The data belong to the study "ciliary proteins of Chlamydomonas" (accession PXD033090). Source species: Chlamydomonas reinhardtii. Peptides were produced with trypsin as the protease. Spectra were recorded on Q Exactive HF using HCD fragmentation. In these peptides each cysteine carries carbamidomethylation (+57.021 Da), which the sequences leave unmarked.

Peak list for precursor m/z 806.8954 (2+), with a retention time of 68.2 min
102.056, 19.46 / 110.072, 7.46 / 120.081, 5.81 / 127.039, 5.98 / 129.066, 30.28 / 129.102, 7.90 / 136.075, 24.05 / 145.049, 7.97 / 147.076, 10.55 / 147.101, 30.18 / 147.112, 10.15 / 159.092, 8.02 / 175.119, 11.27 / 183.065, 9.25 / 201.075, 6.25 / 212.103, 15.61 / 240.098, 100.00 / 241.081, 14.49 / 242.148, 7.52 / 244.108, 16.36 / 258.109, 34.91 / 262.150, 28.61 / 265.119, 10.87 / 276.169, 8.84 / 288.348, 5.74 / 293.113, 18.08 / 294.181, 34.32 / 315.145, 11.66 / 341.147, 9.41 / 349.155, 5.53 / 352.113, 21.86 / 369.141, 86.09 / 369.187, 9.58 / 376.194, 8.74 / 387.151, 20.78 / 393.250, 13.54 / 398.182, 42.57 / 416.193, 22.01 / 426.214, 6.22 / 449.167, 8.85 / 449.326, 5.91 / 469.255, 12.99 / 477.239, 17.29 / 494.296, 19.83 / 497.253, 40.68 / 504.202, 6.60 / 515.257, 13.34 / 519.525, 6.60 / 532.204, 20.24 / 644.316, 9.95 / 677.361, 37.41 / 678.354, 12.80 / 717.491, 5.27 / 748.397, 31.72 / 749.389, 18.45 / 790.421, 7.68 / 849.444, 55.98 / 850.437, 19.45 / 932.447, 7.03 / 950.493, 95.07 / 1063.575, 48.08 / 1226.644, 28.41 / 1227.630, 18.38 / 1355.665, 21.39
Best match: EQEYLTTASLTNSR - 99%
Mods: none; Chemical formula: C67H109N19O27; Monoisotopic mass: 1611.7740 Da; Error: +1.4 ppm; Explained intensity: 57%; Bonds covered: 11 of 13; Protein match: Uncharacterized protein (CHLRE_12g509100v5, A8IKF1); Position in protein: 87-100; Organism: Chlamydomonas reinhardtii; Order not fixed by the main ion series: E1-Q2, S9-L10
Fragment annotation:
y1: 175.119
y2: 262.150
y3: 376.194
y4: 477.239
y6: 677.361
y7: 748.397
y8: 849.444
y9: 950.493
y10: 1063.575
y11: 1226.644
y12: 1355.665
y12 2+: 678.354
b2: 258.109
b3: 387.151
b2-H2O: 240.098
b2-NH3: 241.081
b3-H2O: 369.141
b4-H2O: 532.204
a1: 102.056
internal EY-CO: 265.119
internal EY: 293.113
Imm-Y: 136.075